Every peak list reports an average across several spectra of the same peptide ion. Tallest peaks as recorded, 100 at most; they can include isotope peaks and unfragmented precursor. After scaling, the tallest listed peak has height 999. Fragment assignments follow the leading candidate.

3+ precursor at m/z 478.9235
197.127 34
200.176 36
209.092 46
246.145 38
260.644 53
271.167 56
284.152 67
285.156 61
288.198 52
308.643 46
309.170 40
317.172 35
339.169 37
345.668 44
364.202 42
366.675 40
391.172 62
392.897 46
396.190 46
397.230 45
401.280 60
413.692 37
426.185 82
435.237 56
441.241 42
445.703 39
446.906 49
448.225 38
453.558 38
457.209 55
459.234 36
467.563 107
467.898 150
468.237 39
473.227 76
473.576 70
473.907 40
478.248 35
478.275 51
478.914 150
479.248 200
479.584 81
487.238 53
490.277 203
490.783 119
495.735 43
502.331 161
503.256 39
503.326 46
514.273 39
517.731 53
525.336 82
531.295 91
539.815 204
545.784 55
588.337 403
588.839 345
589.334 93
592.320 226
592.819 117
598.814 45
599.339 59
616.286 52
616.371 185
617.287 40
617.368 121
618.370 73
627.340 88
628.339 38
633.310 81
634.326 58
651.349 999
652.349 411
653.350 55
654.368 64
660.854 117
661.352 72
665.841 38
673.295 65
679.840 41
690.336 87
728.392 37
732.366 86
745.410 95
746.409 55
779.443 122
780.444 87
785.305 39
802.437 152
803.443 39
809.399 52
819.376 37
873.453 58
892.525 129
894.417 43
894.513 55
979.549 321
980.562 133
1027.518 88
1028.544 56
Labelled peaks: 288.198 y2 +LR; 401.280 y3 +L; 502.331 y4 +T; 616.371 y5 +N; 745.410 y6 +E; 802.437 y7 +G; 873.453 y8 +A; 1027.518 y10 +PG; 514.273 y10^2+; 592.320 y11^2+ +R; 660.854 y12^2+ +H; 633.310 b6; 690.336 b7 +G; 345.668 b7^2+; 819.376 b8 +E; 517.731 b10^2+ +NT; 271.167 y2-NH3; 599.339 y5-NH3; 728.392 y6-NH3; 364.202 y6-H2O^2+; 391.172 b3-NH3; 487.238 b4-H2O; 616.286 b6-NH3; 308.643 b6-NH3^2+; 673.295 b7-NH3; 473.227 parent-NH3^3+; 478.914 parent^3+; 479.248 parent^3+ M+1; 479.584 parent^3+ M+2; 503.326 y4 M+1; 592.819 y11^2+ M+1; 617.287 b6-NH3 M+1; 617.368 y5 M+1; 618.370 y5 M+2; 661.352 y12^2+ M+1; 746.409 y6 M+1; 803.443 y7 M+1
Candidate sequences:
* NHRPGAGENTLLR (secure, 99%)
PTMs: none
Chemical formula: C59H99N23O19
Explained intensity: 33%
Order not shown by the fragments: P4-G5, L12-R13

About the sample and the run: Organism: Zea mays. Spectra were acquired by CID fragmentation.